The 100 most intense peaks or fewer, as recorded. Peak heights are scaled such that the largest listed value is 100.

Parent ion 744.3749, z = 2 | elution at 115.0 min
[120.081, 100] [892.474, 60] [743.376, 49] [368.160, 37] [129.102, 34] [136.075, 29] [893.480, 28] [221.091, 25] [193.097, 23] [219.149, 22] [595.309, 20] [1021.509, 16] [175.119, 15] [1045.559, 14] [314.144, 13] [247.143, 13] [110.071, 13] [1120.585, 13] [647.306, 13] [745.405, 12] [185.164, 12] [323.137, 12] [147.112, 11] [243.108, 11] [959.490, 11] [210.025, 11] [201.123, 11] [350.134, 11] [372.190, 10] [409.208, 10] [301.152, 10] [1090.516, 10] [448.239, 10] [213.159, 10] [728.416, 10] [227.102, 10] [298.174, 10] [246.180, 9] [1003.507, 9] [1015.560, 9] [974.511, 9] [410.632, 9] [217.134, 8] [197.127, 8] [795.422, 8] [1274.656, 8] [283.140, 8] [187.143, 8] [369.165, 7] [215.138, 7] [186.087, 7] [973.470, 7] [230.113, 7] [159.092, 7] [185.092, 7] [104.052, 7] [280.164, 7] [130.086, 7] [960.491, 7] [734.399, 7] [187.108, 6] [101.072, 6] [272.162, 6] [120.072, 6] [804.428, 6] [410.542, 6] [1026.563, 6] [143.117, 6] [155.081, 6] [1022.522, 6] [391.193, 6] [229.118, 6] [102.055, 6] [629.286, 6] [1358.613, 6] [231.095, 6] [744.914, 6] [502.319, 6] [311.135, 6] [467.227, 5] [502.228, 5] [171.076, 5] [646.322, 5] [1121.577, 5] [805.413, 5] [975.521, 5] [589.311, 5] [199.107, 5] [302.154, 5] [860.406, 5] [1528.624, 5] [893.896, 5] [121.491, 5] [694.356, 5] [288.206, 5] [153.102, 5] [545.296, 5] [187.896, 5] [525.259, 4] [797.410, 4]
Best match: GYFVEPTVFSDVK 0.99
Mass error: +0.6 ppm
Matched intensity: 44%
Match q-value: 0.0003
Order not shown by the fragments: G1-Y2, T7-V8, S10-D11
Marked peaks: 120.081: imm F | 892.474: y8+ | 368.160: b3+ | 129.102: y1-H2O+ | 136.075: imm Y | 893.480: y8+ 13C | 221.091: b2+ | 193.097: a2+ | 595.309: y5+ | 1021.509: y9+ | 1120.585: y10+ | 147.112: y1+ | 350.134: internal FSD | 448.239: y4+ | 298.174: internal PTV | 246.180: y2+ | 1003.507: y9-H2O+ | 795.422: y7+ | 369.165: b3+ 13C | 280.164: internal PTV-H2O | 130.086: y1-NH3+ | 1022.522: y9+ 13C | 102.055: imm E | 467.227: b4+

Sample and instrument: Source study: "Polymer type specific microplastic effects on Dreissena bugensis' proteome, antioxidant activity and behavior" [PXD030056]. Source organism: Dreissena rostriformis bugensis. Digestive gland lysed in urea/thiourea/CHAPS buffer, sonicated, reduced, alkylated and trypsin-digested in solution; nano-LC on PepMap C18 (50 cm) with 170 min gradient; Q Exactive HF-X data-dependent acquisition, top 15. Proteolysis was carried out with trypsin. Measurements were performed with Q Exactive HF-X as the instrument.